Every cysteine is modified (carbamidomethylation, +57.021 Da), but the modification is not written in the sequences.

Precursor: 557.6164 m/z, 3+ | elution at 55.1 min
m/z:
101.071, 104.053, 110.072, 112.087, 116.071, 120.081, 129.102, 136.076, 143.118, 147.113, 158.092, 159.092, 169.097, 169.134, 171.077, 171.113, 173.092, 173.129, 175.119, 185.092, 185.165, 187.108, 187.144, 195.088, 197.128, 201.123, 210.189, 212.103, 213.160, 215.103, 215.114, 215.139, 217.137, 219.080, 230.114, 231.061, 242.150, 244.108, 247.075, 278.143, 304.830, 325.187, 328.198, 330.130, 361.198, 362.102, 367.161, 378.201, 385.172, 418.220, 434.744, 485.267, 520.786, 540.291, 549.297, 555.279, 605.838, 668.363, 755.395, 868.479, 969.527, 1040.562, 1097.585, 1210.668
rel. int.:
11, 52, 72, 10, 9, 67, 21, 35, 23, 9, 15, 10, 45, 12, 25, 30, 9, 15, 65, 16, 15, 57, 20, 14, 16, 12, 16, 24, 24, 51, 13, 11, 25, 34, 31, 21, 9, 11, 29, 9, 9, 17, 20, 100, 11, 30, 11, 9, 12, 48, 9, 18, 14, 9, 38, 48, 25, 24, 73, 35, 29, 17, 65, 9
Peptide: VDDMLGATLSLHGWR, probability 0.99
Modifications: none | Elemental formula: C73H115N21O22S | Theoretical neutral mass: 1669.8246 Da | Error: +1.6 ppm | Bond coverage: 13 of 14 | Taxon: Escherichia coli
Matched peaks: imm(M) (104.053) | imm(H) (110.072) | imm(R-NH3) (112.087) | LG-CO internal (143.118) | y1-NH3 (158.092) | imm(W) (159.092) | LG internal (171.113) | AT internal (173.092) | LS-CO internal (173.129) | y1 (175.119) | a2 (187.108) | TL-CO internal (187.144) | HG internal (195.088) | TL-H2O internal (197.128) | LS internal (201.123) | GAT-H2O internal (212.103) | b2 (215.103) | TL internal (215.139) | DM-CO internal (219.080) | GAT internal (230.114) | DD internal (231.061) | LGA internal (242.150) | GW internal (244.108) | DM internal (247.075) | y4²⁺ (278.143) | b3 (330.130) | y2 (361.198) | DDM internal (362.102) | y6²⁺ (378.201) | y3 (418.220) | y7²⁺ (434.744) | y8²⁺ (485.267) | y9²⁺ (520.786) | y10-H2O²⁺ (540.291) | y10²⁺ (549.297) | y4 (555.279) | y11²⁺ (605.838) | y5 (668.363) | y6 (755.395) | y7 (868.479) | y8 (969.527) | y9 (1040.562) | y10 (1097.585) | y11 (1210.668)

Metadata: Taxon: Escherichia coli. The study develops a neural network (xiRT) to predict chromatographic retention times of crosslinked peptides and uses them to rescore crosslink identifications. Data come from a DSS-crosslinked E. coli lysate separated by SEC, SCX, hSAX and reversed-phase chromatography, and from a crosslinked Fanconi anaemia monoubiquitin ligase complex separated by SCX and reversed phase. Experimental condition: strain: K-12 BW25113; material: cell lysate (soluble high molecular weight proteome); treatment: crosslinked with disuccinimidyl suberate; extract: SEC fractions pooled, SCX and hSAX fractionation; fraction: SCX 18, hSAX 10. The digesting enzyme was trypsin. The spectra were recorded on Q Exactive.